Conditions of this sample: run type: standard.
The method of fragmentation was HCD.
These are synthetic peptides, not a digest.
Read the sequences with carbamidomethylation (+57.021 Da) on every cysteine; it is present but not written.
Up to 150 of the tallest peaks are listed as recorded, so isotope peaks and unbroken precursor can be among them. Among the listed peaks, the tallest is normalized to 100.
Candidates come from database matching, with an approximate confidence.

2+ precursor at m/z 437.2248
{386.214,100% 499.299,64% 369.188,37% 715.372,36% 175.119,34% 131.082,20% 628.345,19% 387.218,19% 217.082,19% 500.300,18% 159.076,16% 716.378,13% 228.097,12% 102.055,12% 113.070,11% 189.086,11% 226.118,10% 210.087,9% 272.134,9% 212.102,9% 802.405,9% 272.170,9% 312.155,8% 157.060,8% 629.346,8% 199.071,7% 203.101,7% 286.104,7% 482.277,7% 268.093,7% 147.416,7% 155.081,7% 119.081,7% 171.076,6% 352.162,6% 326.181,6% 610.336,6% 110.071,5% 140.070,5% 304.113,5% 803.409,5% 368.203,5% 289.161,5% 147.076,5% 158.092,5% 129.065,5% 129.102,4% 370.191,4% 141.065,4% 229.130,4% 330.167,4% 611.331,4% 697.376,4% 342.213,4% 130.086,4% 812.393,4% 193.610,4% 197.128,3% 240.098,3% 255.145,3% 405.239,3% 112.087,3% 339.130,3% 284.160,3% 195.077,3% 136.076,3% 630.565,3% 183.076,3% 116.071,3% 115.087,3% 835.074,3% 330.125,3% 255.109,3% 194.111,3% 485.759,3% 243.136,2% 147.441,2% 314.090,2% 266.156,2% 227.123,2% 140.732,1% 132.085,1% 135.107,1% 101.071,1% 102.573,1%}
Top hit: ASSELPNR - 0.99
Calculated mass: 872.4352 Da | Explained intensity: 72% | Measured neutral mass: 872.435 Da
Fragment matches: 175.119 = y1 | 289.161 = y2 | 386.214 = y3 | 499.299 = y4 | 628.345 = y5 | 715.372 = y6 | 802.405 = y7 | 159.076 = b2 | 158.092 = y1-NH3 | 272.134 = y2-NH3 | 368.203 = y3-H2O | 369.188 = y3-NH3 | 482.277 = y4-NH3 | 610.336 = y5-H2O | 141.065 = b2-H2O | 228.097 = b3-H2O | 131.082 = a2 | 189.086 = internal-SE-CO | 199.071 = internal-SE-H2O | 212.102 = internal-PN | 217.082 = internal-SE | 243.136 = internal-EL | 286.104 = internal-SSE-H2O | 304.113 = internal-SSE | 312.155 = internal-SEL-H2O | 330.167 = internal-SEL | 102.055 = immonium E | 112.087 = immonium R-NH3 | 132.085 = a2 isotope | 370.191 = y3-NH3 isotope | 387.218 = y3 isotope | 500.300 = y4 isotope | 629.346 = y5 isotope | 716.378 = y6 isotope | 803.409 = y7 isotope